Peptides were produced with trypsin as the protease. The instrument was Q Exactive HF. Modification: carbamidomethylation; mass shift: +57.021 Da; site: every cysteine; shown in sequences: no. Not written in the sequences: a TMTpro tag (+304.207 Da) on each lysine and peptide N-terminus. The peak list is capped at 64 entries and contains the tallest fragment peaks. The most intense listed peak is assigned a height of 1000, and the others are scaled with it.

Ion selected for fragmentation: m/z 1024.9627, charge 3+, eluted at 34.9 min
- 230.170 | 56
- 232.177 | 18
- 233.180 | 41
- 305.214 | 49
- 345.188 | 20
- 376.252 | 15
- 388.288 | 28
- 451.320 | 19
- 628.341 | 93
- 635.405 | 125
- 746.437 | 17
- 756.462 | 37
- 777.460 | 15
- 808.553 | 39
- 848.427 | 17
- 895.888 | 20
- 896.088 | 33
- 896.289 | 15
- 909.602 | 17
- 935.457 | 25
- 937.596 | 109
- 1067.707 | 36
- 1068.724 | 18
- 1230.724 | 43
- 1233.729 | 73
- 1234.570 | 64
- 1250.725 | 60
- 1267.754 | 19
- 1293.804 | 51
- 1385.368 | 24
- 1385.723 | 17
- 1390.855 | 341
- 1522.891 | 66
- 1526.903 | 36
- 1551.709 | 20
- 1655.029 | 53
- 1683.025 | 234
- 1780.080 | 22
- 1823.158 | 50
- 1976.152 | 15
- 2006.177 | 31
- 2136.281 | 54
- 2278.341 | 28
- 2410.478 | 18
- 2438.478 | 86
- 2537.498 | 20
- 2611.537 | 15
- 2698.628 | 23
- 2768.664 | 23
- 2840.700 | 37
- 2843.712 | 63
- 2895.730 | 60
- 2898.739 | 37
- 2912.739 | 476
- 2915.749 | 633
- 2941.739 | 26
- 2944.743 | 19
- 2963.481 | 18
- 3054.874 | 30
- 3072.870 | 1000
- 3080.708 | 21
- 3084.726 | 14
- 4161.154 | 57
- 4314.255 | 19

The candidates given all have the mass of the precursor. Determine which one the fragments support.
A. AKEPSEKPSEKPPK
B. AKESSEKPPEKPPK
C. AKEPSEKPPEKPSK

C, which is AKEPSEKPPEKPSK. Counting the matched b and y ions gives 11 for A, 5 for B and 15 for C.

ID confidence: almost certain
Peak identities:
prec	3072.870
y7	1390.855
b7	1683.025
y3	635.405
b3	937.596
b11	2438.478
b6	1250.725
y11	2136.281
a7	1655.029
y6	1293.804
y8	1823.158
whole tag	305.214
b2	808.553
internal EKPP	756.462
y4	1067.707
b10	2006.177
b8	1780.080
y1	451.320
a11	2410.478
a3	909.602
internal KEPS	746.437
b1	376.252